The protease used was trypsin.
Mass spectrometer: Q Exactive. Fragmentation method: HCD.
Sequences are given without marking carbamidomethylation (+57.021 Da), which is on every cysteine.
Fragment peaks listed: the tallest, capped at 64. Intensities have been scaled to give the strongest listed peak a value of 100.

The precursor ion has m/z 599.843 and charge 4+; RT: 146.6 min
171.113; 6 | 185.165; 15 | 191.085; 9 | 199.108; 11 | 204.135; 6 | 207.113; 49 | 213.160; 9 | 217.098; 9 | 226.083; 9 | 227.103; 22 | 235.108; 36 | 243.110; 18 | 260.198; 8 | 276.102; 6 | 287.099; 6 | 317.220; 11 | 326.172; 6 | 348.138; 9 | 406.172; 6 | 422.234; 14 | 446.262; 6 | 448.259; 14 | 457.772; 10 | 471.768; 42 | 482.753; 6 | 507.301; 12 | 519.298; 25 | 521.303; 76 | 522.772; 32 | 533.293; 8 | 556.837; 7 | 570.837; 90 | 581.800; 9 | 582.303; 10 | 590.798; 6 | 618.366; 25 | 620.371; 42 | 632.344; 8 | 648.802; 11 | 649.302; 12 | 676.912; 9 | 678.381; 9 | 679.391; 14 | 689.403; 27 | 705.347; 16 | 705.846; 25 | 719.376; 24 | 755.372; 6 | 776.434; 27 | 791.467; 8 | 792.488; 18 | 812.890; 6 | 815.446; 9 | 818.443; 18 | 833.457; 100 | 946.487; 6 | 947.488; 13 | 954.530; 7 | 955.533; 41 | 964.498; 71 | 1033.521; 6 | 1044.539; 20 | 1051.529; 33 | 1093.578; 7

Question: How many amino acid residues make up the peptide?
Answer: 21 amino acid residues.

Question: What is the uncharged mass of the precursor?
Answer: It is 2395.343 Da, since (m/z − 1.00728) × 4 gives that value.

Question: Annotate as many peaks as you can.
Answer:
y2 +GK 204.14
y3 +L 317.22
y4 +Q(+0.98) 446.26
y5 +W 632.34
y6 +S 719.38
y7 +V 818.44
y8 +E 947.49
y9 +P 1044.54
y9 2+ 522.77
y12 2+ +VVI 678.38
b7 2+ 422.23
b8 2+ +V 471.77
b9 2+ +V 521.30
b10 2+ +V 570.84
b11 2+ +V 620.37
b12 2+ +I 676.91
y15-NH3 2+ 833.46
LG internal 171.11
VI-CO internal 185.17
PE-CO internal 199.11
VI internal 213.16
PE internal 227.10
PEV internal 326.17

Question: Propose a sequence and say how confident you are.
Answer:
* LIHRGHEVVVVIPEVSWQ(+0.98)LGK - 99%

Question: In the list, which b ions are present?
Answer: b7, b8, b9, b10, b11 and b12.

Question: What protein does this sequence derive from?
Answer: UDP-glucuronosyltransferase 1A9 (Ugt1a9, Q62452), residues 46 to 66.

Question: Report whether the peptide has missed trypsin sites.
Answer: The chain stayed uncut after R4, which makes 1.

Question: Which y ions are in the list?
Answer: y2, y3, y4, y5, y6, y7, y8, y9 and y12.